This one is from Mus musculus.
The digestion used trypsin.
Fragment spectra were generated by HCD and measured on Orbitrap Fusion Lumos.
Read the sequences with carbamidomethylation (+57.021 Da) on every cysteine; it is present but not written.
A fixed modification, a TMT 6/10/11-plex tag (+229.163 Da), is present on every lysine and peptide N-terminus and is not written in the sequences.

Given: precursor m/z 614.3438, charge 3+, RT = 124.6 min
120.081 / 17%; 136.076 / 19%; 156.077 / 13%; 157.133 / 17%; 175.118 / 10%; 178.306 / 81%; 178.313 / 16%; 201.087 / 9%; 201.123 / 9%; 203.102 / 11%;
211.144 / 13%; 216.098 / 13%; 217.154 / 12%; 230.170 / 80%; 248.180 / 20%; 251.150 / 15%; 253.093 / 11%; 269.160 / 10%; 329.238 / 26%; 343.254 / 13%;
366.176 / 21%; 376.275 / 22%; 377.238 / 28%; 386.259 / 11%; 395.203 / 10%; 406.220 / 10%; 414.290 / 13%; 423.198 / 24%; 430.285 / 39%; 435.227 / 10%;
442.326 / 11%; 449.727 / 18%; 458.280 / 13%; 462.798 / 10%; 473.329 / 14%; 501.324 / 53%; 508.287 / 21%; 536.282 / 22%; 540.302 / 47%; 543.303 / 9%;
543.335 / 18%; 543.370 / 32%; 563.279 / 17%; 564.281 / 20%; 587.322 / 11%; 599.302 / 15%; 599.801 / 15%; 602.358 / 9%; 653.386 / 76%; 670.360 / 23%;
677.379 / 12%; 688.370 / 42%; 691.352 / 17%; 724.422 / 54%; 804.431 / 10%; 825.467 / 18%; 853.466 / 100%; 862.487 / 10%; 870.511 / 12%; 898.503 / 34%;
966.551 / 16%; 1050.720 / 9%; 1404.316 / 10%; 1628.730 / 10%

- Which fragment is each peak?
  m/z 156.08: y1 +H
m/z 269.16: y2 +L
m/z 406.22: y3 +H
m/z 691.35: y6 +GLD
m/z 804.43: y7 +L
m/z 377.24: b1 +F
m/z 540.30: b2 +Y
m/z 653.39: b3 +L
m/z 724.42: b4 +A
m/z 853.47: b5 +E
m/z 966.55: b6 +L
m/z 251.15: y2-H2O
m/z 825.47: a5
m/z 366.18: int. LDH
m/z 423.20: int. GLDH
m/z 120.08: imm(F)
m/z 136.08: imm(Y)
m/z 230.17: tag ion

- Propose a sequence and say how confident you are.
  1. FYLAELALGLDHLH (confidence 0.99)